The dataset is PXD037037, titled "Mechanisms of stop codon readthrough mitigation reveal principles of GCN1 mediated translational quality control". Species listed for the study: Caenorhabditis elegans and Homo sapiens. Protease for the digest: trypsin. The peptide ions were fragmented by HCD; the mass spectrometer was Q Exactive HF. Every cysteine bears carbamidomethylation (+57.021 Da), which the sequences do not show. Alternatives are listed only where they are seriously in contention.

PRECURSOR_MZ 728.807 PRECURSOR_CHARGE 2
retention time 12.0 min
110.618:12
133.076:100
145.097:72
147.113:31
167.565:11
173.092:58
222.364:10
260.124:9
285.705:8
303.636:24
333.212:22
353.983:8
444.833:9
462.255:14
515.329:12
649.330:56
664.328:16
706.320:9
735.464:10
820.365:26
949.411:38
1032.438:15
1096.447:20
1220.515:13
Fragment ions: 147.11 [y(1)] | 333.21 [y(3)] | 462.26 [y(4)] | 706.32 [y(6)] | 820.37 [y(7)] | 949.41 [y(8)] | 1096.45 [y(9)] | 173.09 [b(2)] | 260.12 [b(3)] | 145.10 [a(2)]
Proposed sequence: TASTM[Oxidation]ENDEESVK
Reliability: confident
Modified residues: oxidation on M5 | Molecular formula: C56H93N15O28S | Monoisotopic mass: 1455.6035 Da | Share of listed intensity explained: 50% | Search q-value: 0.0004 | Protein: Solute carrier family 25 member 36 (SLC25A36, Q96CQ1) | Order not shown by the fragments: T1-A2, D8-E9, S11-V12